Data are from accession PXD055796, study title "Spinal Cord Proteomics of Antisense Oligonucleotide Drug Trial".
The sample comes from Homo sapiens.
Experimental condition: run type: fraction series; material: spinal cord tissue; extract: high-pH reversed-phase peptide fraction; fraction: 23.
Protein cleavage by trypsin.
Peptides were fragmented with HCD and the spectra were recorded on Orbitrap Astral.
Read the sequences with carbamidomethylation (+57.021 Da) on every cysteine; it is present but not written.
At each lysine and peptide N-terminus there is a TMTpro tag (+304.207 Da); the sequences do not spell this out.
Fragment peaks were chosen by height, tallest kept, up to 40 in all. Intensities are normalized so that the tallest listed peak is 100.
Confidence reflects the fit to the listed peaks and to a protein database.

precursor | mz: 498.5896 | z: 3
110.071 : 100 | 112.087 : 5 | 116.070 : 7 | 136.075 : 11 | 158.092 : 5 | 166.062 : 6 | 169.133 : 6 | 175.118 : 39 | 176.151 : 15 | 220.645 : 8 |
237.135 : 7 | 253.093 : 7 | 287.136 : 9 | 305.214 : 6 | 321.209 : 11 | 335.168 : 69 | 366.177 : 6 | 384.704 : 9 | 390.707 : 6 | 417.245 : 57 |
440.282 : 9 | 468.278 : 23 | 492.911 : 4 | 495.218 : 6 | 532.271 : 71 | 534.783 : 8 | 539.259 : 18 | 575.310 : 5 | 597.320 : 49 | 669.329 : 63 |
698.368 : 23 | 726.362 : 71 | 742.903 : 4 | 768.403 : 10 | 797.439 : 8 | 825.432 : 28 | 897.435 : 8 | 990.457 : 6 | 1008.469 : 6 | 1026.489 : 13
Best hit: YEEVHDLER
Match confidence: 0.99
Other contenders: nothing close
Mods: only the fixed ones; Chemical formula: C59[13C]7H101N15[15N]2O22; Monoisotopic mass: 1492.7483 Da; Observed mass: 1492.747 Da; Termini: one end was not made by the enzyme; Order not fixed by the main ion series: L7-E8
Peak labels: y1 at 175.118 | y3 at 417.245 | y4 at 532.271 | y5 at 669.329 | y5^2 at 335.168 | y6 at 768.403 | y6^2 at 384.704 | y7 at 897.435 | y8 at 1026.489 | b1 at 468.278 | b2 at 597.320 | b3 at 726.362 | b4 at 825.432 | b6^2 at 539.259 | y1-17 at 158.092 | y2-17 at 287.136 | y8-18 at 1008.469 | a1 at 440.282 | a3 at 698.368 | a4 at 797.439 | precursor-17^3 at 492.911 | int VH at 237.135 | int HD at 253.093 | int EVH at 366.177 | int EEVH at 495.218 | immonium H at 110.071 | immonium R-17 at 112.087 | immonium Y at 136.075 | whole tag at 305.214